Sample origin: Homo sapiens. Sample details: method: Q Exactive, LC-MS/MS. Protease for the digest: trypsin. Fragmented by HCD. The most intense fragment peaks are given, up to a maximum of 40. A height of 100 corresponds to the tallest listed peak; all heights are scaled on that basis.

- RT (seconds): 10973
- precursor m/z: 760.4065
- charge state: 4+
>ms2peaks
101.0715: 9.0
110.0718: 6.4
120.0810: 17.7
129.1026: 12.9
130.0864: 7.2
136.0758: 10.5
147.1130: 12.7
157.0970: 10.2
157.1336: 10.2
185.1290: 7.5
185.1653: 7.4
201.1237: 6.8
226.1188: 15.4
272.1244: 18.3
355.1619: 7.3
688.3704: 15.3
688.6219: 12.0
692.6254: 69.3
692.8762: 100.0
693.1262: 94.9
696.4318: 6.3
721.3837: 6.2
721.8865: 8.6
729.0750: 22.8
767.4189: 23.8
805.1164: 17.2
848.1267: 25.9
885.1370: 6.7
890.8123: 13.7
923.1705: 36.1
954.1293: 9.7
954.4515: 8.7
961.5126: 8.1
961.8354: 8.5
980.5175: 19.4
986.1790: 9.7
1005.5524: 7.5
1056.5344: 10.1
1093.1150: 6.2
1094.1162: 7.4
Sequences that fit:
#1 VGDPQELN[+0.9840]GITRALC[+57.0215]ATRQEPLLIGSTK (70%)
#2 VGDPQELNGITRALC[+57.0215]ATRQEPLLIGSTK as its M+1 isotope (10%)
#3 VGDPQ[+0.9840]ELNGITRALC[+57.0215]ATRQEPLLIGSTK (5%)
Source protein: Fatty acid synthase (FASN, P49327); Residues: 299-326; Neutral mass: 3037.597 Da
Explained peaks (best match): imm. Q 101.0715 | a2 129.1026 | y1-NH3 130.0864 | y1 147.1130 | b2 157.0970 | b3 272.1244 | internal-PQE 355.1619 | y25++++ 692.6254 | y25++++ isotope 692.8762 | y25++++ 2nd isotope 693.1262 | y26++++ 721.3837 | y20+++ 729.0750 | y21+++ 767.4189 | y22+++ 805.1164 | y23+++ 848.1267 | y24+++ 890.8123 | y25+++ 923.1705 | y26+++ 961.5126 | y27+++ 980.5175 | y20++ 1093.1150